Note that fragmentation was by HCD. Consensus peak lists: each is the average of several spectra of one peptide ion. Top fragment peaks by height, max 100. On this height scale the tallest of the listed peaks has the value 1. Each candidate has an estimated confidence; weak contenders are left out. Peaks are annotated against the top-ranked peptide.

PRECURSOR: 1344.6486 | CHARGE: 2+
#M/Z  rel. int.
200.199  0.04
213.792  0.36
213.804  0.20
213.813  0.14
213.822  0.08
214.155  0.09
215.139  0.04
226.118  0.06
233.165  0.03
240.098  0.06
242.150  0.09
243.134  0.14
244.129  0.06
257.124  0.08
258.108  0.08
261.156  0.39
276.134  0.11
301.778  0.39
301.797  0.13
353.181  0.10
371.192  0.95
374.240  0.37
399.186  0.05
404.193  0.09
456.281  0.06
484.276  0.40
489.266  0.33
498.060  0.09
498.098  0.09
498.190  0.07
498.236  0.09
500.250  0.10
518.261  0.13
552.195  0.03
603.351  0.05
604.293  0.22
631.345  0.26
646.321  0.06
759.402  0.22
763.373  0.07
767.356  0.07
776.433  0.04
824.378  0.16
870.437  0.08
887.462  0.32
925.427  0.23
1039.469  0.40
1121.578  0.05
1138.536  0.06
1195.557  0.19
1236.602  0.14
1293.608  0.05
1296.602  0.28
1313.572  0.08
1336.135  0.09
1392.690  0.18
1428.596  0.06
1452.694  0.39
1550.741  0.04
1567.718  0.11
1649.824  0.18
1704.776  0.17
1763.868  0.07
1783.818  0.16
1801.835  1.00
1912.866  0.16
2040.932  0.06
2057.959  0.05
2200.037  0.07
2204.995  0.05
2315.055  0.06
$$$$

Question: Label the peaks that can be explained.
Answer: y2 (261.16), y3 (374.24), y4 (489.27), y5 (604.29), y6 (767.36), y7 (824.38), y8 (925.43), y9 (1039.47), y10 (1138.54), y11 (1195.56), y12 (1296.60), y14 (1452.69), y15 (1567.72), y16 (1704.78), y17 (1801.84), y19 (2057.96), b2 (243.13), b3 (371.19), b4 (484.28), b5 (631.35), b6 (759.40), b7 (887.46), b9 (1121.58), b10 (1236.60), b12 (1392.69), b15 (1649.82), b16 (1763.87), b20 (2200.04), b21 (2315.06), y2-NH3 (244.13), y17-H2O (1783.82), y18-NH3 (1912.87), y19-NH3 (2040.93), b3-H2O (353.18), b7-NH3 (870.44), a2 (215.14), a4 (456.28), a5 (603.35), precursor-NH3++ (1336.14), int QL-CO (214.16), int QP (226.12), int EQ-H2O (240.10), int QL (242.15), int QQ (257.12), int EQ (258.11), int FQ (276.13), int FQQ (404.19), int EQLF (518.26)

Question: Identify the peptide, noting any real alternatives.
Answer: IEQLFQQPHDGVTGVNTGYDDLNK
Assignment confidence: 0.99

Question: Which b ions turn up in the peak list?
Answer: b2, b3, b4, b5, b6, b7, b9, b10, b12, b15, b16, b20 and b21.

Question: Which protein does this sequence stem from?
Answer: Replicative DNA helicase DnaB (dnaB, P0ACB0), residues 193 to 216.

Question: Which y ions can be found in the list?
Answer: y2, y3, y4, y5, y6, y7, y8, y9, y10, y11, y12, y14, y15, y16, y17 and y19.

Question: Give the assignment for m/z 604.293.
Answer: m/z 604.293: y5, the last 5 residues (DDLNK), charge 1+.